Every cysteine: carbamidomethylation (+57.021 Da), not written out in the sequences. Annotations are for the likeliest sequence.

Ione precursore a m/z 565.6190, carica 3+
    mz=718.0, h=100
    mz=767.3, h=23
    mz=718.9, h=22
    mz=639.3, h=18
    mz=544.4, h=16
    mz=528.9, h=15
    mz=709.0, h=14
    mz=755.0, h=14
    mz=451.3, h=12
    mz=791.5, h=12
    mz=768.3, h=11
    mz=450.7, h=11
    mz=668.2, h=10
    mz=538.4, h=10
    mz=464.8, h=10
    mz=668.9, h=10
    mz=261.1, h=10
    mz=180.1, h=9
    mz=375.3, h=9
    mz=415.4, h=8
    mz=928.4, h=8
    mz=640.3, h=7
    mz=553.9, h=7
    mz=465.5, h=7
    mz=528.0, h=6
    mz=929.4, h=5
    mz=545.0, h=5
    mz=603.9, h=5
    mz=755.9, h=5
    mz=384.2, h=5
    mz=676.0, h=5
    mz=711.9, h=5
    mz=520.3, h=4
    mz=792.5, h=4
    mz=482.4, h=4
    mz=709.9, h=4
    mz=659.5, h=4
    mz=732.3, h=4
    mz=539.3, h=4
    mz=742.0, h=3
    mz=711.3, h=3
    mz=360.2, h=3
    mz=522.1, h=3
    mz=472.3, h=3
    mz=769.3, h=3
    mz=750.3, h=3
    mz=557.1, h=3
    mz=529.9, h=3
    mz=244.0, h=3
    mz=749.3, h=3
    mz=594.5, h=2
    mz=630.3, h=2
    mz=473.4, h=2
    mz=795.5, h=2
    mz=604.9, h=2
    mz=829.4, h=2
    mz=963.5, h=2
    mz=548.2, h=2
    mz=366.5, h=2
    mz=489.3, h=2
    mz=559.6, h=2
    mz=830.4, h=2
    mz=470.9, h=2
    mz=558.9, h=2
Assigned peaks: 261.1 [b2], 360.2 [b3], 415.4 [b7²⁺], 451.3 [y3], 464.8 [b8²⁺], 482.4 [y8²⁺], 489.3 [b4], 528.9 [b9²⁺], 538.4 [y4], 539.3 [y4 M+1], 603.9 [y10²⁺], 639.3 [y5], 640.3 [y5 M+1], 668.2 [y11²⁺], 709.0 [y12-H2O²⁺], 718.0 [y12²⁺], 732.3 [b6], 749.3 [y6-H2O], 750.3 [y6-NH3], 767.3 [y6], 768.3 [y6 M+1], 791.5 [y13²⁺], 829.4 [b7], 928.4 [b8], 929.4 [b8 M+1], 963.5 [y8]
Best candidate: IM[Oxidation]VEKDPVQTSFER [0.99]
Error: +0.4 ppm | Explained intensity: 61% | Bond coverage: 10 of 13 | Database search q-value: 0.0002 | Neutral mass: 1693.835 Da | Stretches of unproven order: K5-D6, F12-R14

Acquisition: Taxonomy: Ceratopteris richardii. Recorded for this sample: run type: fraction series; material: frond extract; extract: native extract, size exclusion chromatography. Protease for the digest: trypsin. Acquired on Orbitrap Fusion. Fragments were measured at unit resolution, so match them within 0.5 m/z.